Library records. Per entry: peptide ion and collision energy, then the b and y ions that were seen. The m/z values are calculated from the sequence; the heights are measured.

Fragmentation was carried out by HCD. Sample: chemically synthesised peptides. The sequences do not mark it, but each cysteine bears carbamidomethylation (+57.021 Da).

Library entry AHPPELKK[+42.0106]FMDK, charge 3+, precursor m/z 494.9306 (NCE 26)
147.113 40 y_1
209.103 300 b_2
262.140 20 y_2
419.728 10 y_6++
476.270 50 y_7++
532.251 10 b_5
540.249 10 y_4
540.792 10 y_8++
589.318 100 y_9++
637.844 999 y_10++
710.354 20 y_5
951.533 10 y_7
1177.629 10 y_9

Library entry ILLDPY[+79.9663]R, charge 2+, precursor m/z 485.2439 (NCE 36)
175.119 120 y_1
227.175 150 b_2
418.149 10 y_2
515.201 999 y_3
630.228 100 y_4
743.312 210 y_5
856.396 70 y_6

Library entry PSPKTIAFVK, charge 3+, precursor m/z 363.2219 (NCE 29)
147.113 999 y_1
185.092 539 b_2
197.128 90 y_3++
205.624 40 b_4++
246.181 599 y_2
256.147 40 b_5++
289.189 10 y_5++
312.689 30 b_6++
348.208 110 b_7++
393.250 350 y_3
403.760 90 y_7++
410.240 70 b_4
452.287 170 y_8++
464.287 889 y_4
495.803 140 y_9++
511.287 70 b_5
577.371 270 y_5
678.419 380 y_6
695.409 40 b_7
806.513 130 y_7
842.477 30 b_8

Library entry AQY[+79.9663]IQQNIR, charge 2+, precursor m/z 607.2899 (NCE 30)
175.119 190 y_1
200.103 430 b_2
288.203 80 y_2
402.246 210 y_3
443.133 589 b_3
530.305 320 y_4
556.217 100 b_4
571.771 60 y_8++
658.363 629 y_5
684.275 10 b_5
771.447 500 y_6
1014.477 999 y_7